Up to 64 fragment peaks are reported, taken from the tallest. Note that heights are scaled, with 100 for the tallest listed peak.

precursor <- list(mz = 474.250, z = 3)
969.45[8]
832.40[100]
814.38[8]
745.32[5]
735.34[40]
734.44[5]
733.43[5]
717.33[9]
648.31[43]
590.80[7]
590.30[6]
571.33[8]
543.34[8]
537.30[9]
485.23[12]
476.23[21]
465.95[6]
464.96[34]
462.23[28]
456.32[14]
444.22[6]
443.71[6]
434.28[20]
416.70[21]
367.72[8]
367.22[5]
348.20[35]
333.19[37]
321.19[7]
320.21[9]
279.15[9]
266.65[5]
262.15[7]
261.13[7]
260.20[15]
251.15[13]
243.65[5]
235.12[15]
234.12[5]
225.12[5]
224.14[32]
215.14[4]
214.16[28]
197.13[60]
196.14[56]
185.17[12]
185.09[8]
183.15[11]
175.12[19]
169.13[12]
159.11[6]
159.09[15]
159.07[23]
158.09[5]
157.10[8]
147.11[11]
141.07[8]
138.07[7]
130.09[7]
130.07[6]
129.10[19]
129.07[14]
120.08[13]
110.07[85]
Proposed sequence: QLPLHPSWEASR
Assignment confidence: 99%
Other candidates: none
PTMs: none
Elemental formula: C64H97N19O18
Matched intensity: 60%
Bond coverage: 9 of 11
Protein's organism: Homo sapiens
Order not shown by the fragments: Q1-L2, P3-L4
Peak labels: y7+ = 832.40; immonium H = 110.07; y5+ = 648.31; y6+ = 735.34; y3+ = 333.19; int. PLH = 348.20; b2-H2O+ = 224.14; a2+ = 214.16; y4+ = 462.23; y8-H2O++ = 476.23; y7++ = 416.70; b4-H2O+ = 434.28; y1+ = 175.12; immonium W = 159.09; int. HP = 235.12; int. LH = 251.15; y8++ = 485.23; y6-H2O+ = 717.33; y7-H2O+ = 814.38; b5-H2O+ = 571.33; int. PS = 185.09; int. PS-CO = 157.10; y8+ = 969.45; y10++ 13C = 590.80; y2+ = 262.15; b3-H2O+ = 321.19; y4-H2O+ = 444.22; y10++ = 590.30; b2-NH3+ = 225.12; y1-NH3+ = 158.09

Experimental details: Source species: Homo sapiens. Fragmented by HCD.